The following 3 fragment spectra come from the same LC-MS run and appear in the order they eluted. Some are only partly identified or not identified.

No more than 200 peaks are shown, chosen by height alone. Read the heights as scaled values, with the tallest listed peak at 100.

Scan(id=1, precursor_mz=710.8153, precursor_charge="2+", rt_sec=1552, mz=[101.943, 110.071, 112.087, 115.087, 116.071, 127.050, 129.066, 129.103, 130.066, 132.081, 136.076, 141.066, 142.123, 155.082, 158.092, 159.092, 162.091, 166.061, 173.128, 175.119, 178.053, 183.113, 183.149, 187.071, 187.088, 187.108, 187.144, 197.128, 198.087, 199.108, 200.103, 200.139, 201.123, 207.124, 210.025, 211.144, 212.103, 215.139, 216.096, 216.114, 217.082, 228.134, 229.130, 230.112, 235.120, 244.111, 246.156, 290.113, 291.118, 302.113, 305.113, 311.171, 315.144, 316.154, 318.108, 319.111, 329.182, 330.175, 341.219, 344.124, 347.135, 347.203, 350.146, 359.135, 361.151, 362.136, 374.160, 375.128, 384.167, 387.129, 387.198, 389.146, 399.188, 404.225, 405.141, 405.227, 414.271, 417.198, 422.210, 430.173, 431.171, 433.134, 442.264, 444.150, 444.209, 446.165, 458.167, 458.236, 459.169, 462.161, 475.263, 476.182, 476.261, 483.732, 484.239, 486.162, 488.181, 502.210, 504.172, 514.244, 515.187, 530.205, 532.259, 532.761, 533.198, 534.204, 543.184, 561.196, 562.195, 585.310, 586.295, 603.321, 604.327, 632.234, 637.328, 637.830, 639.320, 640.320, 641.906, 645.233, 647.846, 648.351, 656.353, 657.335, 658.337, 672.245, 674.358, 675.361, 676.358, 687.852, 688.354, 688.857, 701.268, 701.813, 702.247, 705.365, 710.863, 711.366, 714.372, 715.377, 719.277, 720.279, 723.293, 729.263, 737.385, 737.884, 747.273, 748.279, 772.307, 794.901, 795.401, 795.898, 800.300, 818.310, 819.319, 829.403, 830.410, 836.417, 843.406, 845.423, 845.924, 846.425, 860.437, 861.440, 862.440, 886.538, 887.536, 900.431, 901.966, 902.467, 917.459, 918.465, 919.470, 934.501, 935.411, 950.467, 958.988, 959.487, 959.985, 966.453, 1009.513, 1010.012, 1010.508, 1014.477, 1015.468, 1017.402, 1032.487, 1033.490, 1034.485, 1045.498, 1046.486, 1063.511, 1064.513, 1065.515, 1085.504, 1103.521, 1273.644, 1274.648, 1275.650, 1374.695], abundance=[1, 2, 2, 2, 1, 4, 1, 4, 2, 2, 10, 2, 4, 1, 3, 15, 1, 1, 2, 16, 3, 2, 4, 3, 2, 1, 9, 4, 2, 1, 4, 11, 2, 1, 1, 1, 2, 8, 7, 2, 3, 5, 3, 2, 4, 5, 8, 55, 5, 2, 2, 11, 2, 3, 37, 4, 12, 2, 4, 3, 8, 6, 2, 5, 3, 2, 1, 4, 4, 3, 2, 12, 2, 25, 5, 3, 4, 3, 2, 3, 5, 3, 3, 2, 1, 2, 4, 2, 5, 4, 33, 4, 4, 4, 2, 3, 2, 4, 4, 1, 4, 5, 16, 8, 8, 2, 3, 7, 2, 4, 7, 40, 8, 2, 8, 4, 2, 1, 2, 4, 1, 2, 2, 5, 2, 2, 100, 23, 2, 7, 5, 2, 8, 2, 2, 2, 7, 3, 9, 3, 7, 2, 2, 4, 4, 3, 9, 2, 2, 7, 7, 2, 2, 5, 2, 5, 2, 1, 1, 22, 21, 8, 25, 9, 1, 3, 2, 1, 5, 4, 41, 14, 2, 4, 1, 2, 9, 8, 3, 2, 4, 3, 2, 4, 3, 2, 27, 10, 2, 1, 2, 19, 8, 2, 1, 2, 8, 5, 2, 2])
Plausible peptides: {"D(-h2o)GYADGWAQAGTAR": "fairly confident"}
Modifications: dehydration on D1; Residues the ladder does not order: D1-Y3
Fragment assignments: 175.119 -> y1, 246.156 -> y2, 347.203 -> y3, 404.225 -> y4, 475.263 -> y5, 603.321 -> y6, 674.358 -> y7, 860.437 -> y8, 917.459 -> y9, 1032.487 -> y10, 1103.521 -> y11, 318.108 -> b3, 389.146 -> b4, 504.172 -> b5, 561.196 -> b6, 747.273 -> b7, 818.310 -> b8, 1017.402 -> b10, 158.092 -> y1-NH3, 229.130 -> y2-NH3, 330.175 -> y3-NH3, 387.198 -> y4-NH3, 458.236 -> y5-NH3, 585.310 -> y6-H2O, 586.295 -> y6-NH3, 656.353 -> y7-H2O, 657.335 -> y7-NH3, 843.406 -> y8-NH3, 422.210 -> y8-NH3++, 900.431 -> y9-NH3, 1014.477 -> y10-H2O, 1015.468 -> y10-NH3, 1085.504 -> y11-H2O, 486.162 -> b5-H2O, 543.184 -> b6-H2O, 729.263 -> b7-H2O, 800.300 -> b8-H2O, 127.050 -> a2, 290.113 -> a3, 361.151 -> a4, 533.198 -> a6, 719.277 -> a7, 701.813 -> precursor-H2O++, 129.066 -> int. AG, 187.071 -> int. AD, 200.103 -> int. AQ, 212.103 -> int. AGT-H2O, 230.112 -> int. AGT, 315.144 -> int. GWA, 359.135 -> int. DGW, 430.173 -> int. ADGW, 112.087 -> imm R-NH3, 136.076 -> imm Y, 159.092 -> imm W, 291.118 -> a3 M+1, 319.111 -> b3 M+1, 405.227 -> y4 M+1, 534.204 -> a6 M+1, 562.195 -> b6 M+1, 604.327 -> y6 M+1, 658.337 -> y7-NH3 M+1, 675.361 -> y7 M+1, 720.279 -> a7 M+1, 748.279 -> b7 M+1, 819.319 -> b8 M+1, 861.440 -> y8 M+1, 862.440 -> y8 M+2, 918.465 -> y9 M+1, 919.470 -> y9 M+2, 1033.490 -> y10 M+1, 1034.485 -> y10 M+2

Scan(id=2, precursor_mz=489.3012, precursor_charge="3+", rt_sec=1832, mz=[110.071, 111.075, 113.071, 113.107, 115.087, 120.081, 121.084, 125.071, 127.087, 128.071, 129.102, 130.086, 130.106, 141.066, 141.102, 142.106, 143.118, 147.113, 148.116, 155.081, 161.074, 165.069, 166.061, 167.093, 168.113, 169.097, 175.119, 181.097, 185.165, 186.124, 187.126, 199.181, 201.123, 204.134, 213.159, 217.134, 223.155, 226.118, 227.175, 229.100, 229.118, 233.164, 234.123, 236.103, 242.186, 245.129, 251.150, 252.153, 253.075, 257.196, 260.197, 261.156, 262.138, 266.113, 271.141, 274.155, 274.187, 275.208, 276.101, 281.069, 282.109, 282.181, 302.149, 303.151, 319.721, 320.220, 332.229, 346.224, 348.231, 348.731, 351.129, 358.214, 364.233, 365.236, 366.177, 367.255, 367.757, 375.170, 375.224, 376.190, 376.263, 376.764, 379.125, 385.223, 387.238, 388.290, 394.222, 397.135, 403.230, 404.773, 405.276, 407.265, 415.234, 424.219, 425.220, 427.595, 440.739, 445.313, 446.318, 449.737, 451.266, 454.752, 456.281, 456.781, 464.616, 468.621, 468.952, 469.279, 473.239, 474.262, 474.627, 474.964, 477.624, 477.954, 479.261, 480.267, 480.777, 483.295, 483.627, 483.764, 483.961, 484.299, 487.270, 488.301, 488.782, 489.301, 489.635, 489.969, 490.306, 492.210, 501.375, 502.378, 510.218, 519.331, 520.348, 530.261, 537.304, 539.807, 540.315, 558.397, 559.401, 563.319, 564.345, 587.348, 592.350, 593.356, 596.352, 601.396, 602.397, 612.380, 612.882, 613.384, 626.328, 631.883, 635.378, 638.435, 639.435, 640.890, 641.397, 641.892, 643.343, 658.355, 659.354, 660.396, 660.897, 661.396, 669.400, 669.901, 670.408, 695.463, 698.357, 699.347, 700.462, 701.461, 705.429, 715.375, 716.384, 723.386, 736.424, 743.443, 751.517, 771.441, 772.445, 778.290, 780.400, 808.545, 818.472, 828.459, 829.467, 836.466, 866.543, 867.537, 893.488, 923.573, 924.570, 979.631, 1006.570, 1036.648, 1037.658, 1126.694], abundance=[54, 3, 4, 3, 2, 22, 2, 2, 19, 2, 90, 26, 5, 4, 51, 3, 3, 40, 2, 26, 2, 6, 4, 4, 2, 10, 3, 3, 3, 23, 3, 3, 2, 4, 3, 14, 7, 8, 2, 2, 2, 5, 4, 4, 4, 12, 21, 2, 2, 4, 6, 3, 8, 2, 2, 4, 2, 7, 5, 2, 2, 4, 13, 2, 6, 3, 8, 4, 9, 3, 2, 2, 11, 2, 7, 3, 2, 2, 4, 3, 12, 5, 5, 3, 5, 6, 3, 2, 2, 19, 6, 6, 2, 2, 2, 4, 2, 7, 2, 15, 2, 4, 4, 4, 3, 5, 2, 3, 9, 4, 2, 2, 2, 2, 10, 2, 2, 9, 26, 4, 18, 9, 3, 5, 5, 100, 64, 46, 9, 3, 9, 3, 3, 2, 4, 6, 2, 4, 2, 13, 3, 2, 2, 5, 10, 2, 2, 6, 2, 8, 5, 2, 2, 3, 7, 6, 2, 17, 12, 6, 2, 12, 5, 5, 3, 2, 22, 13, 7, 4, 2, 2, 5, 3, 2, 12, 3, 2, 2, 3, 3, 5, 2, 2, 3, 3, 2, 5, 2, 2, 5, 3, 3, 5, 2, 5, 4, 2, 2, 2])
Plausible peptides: {"K(cam)GPFIDLHLLKK": "tentative", "(cam)-KGPFIDLHLLKK": "doubtful"}
These differ only in where the modification sits.
Fragment assignments, assuming the first: 147.113 -> y1, 275.208 -> y2, 388.290 -> y3, 501.375 -> y4, 638.435 -> y5, 319.721 -> y5++, 751.517 -> y6, 376.263 -> y6++, 866.543 -> y7, 979.631 -> y8, 1126.694 -> y9, 612.380 -> y10++, 640.890 -> y11++, 427.595 -> y11+++, 487.270 -> b4, 715.375 -> b6, 828.459 -> b7, 539.807 -> b9++, 596.352 -> b10++, 660.396 -> b11++, 129.102 -> y1-H2O, 130.086 -> y1-NH3, 257.196 -> y2-H2O, 631.883 -> y11-H2O++, 226.118 -> b2-NH3, 113.071 -> b2-H2O++, 698.357 -> b6-NH3, 474.262 -> b8-H2O++, 587.348 -> b10-H2O++, 483.295 -> precursor-H2O+++, 483.627 -> precursor-NH3+++, 489.301 -> precursor+++, 302.149 -> int. GPF, 358.214 -> int. PFI, 364.233 -> int. LHL, 366.177 -> int. DLH, 376.190 -> int. FID, 415.234 -> int. GPFI, 473.239 -> int. PFID, 479.261 -> int. IDLH, 723.386 -> int. PFIDLH, 110.071 -> imm H, 120.081 -> imm F, 111.075 -> imm H M+1, 121.084 -> imm F M+1, 130.106 -> y1-H2O M+1, 148.116 -> y1 M+1, 303.151 -> int. GPF M+1, 320.220 -> y5++ M+1, 365.236 -> int. LHL M+1, 376.764 -> y6++ M+1, 480.267 -> int. IDLH M+1, 483.961 -> precursor-NH3+++ M+1, 484.299 -> precursor-NH3+++ M+2, 489.635 -> precursor+++ M+1, 489.969 -> precursor+++ M+2, 490.306 -> precursor+++ M+3, 502.378 -> y4 M+1, 612.882 -> y10++ M+1, 613.384 -> y10++ M+2, 639.435 -> y5 M+1, 660.897 -> b11++ M+1, 661.396 -> b11++ M+2, 716.384 -> b6 M+1, 829.467 -> b7 M+1

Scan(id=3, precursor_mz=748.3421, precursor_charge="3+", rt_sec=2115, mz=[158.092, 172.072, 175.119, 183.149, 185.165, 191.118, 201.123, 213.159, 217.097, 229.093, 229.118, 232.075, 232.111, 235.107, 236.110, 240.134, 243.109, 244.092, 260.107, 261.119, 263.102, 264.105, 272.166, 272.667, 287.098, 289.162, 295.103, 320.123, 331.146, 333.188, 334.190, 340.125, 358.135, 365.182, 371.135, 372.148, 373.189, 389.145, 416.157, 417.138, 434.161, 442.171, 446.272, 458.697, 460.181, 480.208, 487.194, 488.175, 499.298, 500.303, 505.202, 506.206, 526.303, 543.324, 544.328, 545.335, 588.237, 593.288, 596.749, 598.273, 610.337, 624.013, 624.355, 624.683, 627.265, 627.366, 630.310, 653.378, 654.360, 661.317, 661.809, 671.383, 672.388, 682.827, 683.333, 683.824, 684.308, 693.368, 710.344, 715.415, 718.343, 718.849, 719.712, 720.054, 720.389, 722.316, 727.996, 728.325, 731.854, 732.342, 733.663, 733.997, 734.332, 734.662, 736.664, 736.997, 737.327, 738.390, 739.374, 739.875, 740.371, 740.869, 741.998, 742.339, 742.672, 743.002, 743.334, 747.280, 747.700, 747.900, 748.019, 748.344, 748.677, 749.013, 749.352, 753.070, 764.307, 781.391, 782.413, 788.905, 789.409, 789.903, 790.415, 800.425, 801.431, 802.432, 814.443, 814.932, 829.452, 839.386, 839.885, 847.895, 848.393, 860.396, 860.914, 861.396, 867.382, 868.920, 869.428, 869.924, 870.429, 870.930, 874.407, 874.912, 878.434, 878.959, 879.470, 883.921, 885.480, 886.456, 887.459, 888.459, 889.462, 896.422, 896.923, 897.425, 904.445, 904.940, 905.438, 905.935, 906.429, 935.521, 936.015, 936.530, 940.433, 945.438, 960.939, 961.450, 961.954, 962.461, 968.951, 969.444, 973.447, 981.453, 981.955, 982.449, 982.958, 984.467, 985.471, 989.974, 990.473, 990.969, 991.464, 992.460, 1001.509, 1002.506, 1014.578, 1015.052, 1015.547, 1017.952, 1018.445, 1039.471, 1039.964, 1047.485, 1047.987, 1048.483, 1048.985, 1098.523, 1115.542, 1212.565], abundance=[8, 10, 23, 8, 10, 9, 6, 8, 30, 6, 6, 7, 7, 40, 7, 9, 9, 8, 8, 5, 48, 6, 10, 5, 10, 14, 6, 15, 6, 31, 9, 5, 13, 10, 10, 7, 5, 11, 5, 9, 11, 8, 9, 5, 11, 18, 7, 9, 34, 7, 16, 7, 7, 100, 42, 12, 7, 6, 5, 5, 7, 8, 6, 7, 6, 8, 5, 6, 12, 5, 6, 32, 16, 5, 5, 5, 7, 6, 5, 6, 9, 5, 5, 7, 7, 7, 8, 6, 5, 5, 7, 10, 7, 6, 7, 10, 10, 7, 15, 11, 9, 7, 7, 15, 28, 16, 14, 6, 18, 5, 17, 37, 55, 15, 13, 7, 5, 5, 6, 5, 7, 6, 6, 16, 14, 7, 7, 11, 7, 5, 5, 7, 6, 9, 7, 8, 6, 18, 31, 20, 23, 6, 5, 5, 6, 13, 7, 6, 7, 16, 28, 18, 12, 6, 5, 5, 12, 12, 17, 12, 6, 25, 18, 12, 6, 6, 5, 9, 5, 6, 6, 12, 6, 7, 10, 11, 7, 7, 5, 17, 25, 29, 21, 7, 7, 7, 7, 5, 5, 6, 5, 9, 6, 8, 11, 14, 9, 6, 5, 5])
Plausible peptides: unknown

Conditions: Recorded for this sample: method: data-dependent acquisition. Cleaved with trypsin. The experiment used HCD for fragmentation.